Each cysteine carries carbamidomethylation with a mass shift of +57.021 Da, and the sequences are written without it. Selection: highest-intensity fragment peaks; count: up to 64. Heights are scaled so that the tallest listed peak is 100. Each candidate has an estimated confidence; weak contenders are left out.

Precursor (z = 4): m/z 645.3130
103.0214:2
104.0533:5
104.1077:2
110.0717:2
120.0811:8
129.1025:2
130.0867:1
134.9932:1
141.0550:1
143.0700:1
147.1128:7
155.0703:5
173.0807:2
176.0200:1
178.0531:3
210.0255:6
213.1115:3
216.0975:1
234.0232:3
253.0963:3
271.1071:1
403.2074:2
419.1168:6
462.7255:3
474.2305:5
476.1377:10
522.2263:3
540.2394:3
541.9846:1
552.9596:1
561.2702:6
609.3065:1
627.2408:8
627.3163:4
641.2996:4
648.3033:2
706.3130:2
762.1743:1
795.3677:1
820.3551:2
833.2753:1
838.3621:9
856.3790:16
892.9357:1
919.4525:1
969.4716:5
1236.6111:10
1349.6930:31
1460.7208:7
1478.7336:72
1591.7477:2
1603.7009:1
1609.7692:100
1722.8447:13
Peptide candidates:
1. DSHSLTTNIMEILRGDFSSANNR (99%)
PTMs: none
Monoisotopic mass: 2577.2242 Da
Precursor error: -0.5 ppm
Cleavages seen: 11 of 22
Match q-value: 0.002
Species: Homo sapiens
Peak labels:
M immonium 104.05
H immonium 110.07
F immonium 120.08
internal-TN 216.10
y3 403.21
b5-18 522.23
b5 540.24
y5 561.27
b6 641.30
y6 648.30
y7 795.37
b8-18 838.36
b8 856.38
b9 969.47
y11 1236.61
y12 1349.69
y13-18 1460.72
y13 1478.73
y14-18 1591.75
y14 1609.77
y15 1722.84

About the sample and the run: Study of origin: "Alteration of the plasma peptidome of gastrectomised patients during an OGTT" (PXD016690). Organism of origin: Homo sapiens. The sample: material: blood plasma; extract: acetonitrile precipitation and HLB solid-phase extraction (peptides). Digestion enzyme: none used. The mass spectrometer used for acquisition was Q Exactive.